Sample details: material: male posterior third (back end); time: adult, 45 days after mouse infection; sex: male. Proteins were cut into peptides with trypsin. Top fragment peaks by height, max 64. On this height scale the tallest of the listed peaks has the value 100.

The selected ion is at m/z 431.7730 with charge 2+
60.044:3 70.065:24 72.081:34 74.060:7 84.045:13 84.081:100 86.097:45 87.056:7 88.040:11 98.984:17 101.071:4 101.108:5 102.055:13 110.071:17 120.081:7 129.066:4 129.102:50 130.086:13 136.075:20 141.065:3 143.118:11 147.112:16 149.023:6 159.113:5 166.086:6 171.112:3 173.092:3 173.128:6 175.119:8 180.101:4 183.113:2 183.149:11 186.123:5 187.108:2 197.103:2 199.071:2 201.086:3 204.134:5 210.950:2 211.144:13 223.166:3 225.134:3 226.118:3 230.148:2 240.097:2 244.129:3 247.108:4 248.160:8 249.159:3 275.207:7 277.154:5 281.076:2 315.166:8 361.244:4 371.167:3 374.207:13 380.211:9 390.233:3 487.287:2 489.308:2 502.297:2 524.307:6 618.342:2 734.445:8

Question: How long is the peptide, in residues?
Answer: A total of 7 residues.

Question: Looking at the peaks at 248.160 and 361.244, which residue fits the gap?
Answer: The separation is 113.084, consistent with leucine or isoleucine (L/I) at residue mass 113.084.

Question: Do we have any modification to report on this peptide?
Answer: Negative.

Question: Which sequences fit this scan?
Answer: KPIYLTK
Confidence in the match: 0.98

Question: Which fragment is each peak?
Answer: 70.07 is Imm-P | 74.06 is Imm-T | 84.08 is Imm-K-17 | 86.10 is Imm-L/I | 101.11 is a1 | 129.10 is y1-18 | 130.09 is y1-17 | 136.08 is Imm-Y | 147.11 is y1 | 230.15 is y2-18 | 248.16 is y2 | 361.24 is y3 | 374.21 is int. PIY | 487.29 is int. PIYL | 502.30 is b4 | 524.31 is y4 | 734.45 is y6

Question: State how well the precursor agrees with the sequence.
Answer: The mass error is -1.1 ppm, as the calculated m/z is 431.7735.